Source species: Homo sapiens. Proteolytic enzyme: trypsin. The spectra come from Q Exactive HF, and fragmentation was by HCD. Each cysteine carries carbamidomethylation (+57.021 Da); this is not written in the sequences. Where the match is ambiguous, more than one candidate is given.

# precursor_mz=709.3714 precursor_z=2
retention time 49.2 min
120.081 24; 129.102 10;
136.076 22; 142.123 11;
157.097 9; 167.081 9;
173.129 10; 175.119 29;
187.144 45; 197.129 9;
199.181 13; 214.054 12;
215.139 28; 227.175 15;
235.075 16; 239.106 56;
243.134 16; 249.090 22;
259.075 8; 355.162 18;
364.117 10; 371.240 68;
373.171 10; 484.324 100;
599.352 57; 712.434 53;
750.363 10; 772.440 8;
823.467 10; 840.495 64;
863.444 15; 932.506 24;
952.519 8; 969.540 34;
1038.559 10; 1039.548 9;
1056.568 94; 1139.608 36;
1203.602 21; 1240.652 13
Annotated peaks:
y4	484.324
y9	1056.568
y3	371.240
y7	840.495
y5	599.352
y6	712.434
a2	187.144
y10-CH4SO	1139.608
y8	969.540
y1	175.119
b2	215.139
internal TM[Oxidation]	249.090
y10	1203.602
internal M[Oxidation]S	235.075
y11-CH4SO	1240.652
internal M[Oxidation]SE	364.117
y9-H2O	1038.559
y7-NH3	823.467
y9-NH3	1039.548
b2-H2O	197.129
y8-NH3	952.519
Candidate: ITM[Oxidation]SEQLDLPVR
Probability: 0.99
Formula: C60H104N16O21S | Calculated mass: 1416.7283 Da | Precursor error: -0.0 ppm | Source protein: Importin-7 (IPO7, O95373) | Protein positions: 42-53 | Observed mass: 1416.728 Da | Residues whose order the peaks leave open: I1-T2, P10-V11